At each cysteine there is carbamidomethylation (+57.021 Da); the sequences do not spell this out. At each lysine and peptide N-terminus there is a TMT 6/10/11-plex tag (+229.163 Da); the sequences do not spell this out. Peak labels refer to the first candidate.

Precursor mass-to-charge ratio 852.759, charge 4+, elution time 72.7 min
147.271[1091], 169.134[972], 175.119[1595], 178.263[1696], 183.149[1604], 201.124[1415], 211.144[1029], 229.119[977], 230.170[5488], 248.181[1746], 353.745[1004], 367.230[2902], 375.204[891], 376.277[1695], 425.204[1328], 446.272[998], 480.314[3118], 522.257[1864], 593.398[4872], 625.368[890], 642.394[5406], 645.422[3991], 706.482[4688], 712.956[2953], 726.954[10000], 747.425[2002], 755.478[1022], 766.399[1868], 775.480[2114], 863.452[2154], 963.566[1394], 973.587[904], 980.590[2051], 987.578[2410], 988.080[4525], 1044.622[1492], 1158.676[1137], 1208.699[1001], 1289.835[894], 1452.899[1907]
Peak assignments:
  175.12 y1
  446.27 y4
  642.39 y6
  755.48 y7
  980.59 y9
  1208.70 y11
  367.23 b1
  480.31 b2
  593.40 b3
  706.48 b4
  353.75 b4²⁺
  1289.84 b7
  645.42 b7²⁺
  1452.90 b8
  726.95 b8²⁺
  775.48 b9²⁺
  987.58 b13²⁺
  625.37 y6-NH3
  963.57 y9-NH3
  183.15 int(LP-CO)
  201.12 int(LD-CO)
  211.14 int(LP)
  229.12 int(LD)
  425.20 int(PPTE)
  522.26 int(PPPTE)
  747.43 int(PEKY)
  230.17 whole tag
  988.08 b13²⁺ M+1
Putative peptide: HLILPEKYPPPTELLDLQPLPVSALR - very strong, 99%
Molecular formula: C155[13C]8H265N35[15N]2O41
Theoretical neutral mass: 3406.9998 Da
Share of listed intensity explained: 80%
Backbone bonds with an ion: 14 of 25
Order taken from the database: P5-K7, P10-E13, D16-L17, Q18-P19, P21-V22, S23-L25

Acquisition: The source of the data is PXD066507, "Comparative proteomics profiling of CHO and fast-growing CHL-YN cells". This one is from Cricetulus griseus. Experimental condition: tmt channels: CHO-K1-IgG cells, CHL-YN-IgG cells, lung tissue (triplicates); fraction: 24. Digested with trypsin. Instrument and fragmentation method: Orbitrap Fusion Lumos, HCD.